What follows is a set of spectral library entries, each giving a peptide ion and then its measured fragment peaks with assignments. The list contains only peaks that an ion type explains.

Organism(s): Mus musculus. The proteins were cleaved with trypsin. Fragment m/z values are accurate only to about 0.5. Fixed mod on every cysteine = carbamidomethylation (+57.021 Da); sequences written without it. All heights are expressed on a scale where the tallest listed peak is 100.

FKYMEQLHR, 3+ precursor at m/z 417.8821
276.2 (6%) b2
312.2 (7%) y2
425.3 (6%) y3
426.3 (1%) y3 isotope
488.9 (100%) y7^2
553.1 (12%) y8^2
682.4 (4%) y5
699.4 (2%) b5
Confidence: 0.99

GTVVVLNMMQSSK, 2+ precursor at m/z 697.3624
321.2 (50%) y3
449.3 (42%) y4
569.4 (73%) b6
580.2 (56%) y5
665.4 (81%) b7-18
688.2 (99%) prec-18^2
825.5 (100%) y7
938.5 (86%) y8
1037.6 (47%) y9
1073.6 (58%) b10
Confidence: 0.99